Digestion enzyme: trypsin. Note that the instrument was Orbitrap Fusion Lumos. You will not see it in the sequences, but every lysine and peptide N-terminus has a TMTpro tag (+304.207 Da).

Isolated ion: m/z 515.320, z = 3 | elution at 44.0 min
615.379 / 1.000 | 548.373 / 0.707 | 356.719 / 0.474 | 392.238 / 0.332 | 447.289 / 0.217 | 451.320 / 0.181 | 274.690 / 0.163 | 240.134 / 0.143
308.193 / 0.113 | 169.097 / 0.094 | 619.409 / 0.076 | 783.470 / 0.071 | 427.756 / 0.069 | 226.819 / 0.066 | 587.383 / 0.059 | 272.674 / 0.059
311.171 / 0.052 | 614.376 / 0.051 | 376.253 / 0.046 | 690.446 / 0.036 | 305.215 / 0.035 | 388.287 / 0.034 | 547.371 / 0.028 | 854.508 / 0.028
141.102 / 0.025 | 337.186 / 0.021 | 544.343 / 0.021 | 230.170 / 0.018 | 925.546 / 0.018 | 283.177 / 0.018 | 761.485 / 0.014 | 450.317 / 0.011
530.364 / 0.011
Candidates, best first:
  AAPAPAAAAPK, secure
Modified residues: only the fixed ones; Monoisotopic mass: 1542.9379 Da; Share of listed intensity explained: 70%; Backbone bonds with an ion: 9 of 10; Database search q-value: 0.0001; Neutral mass: 1542.938 Da; Order not shown by the fragments: P5-A6
Peak identities:
mz,ion
141.102,int. AP-CO
169.097,int. AP
240.134,int. APA
274.690,y(2)^2+
305.215,intact tag
311.171,int. APAA
337.186,int. APAP
376.253,b(1)
447.289,b(2)
451.320,y(1)
530.364,y(2)-H2O
544.343,b(3)
548.373,y(2)
587.383,a(4)
615.379,b(4)
619.409,y(3)
690.446,y(4)
761.485,y(5)
783.470,b(6)
854.508,b(7)
925.546,b(8)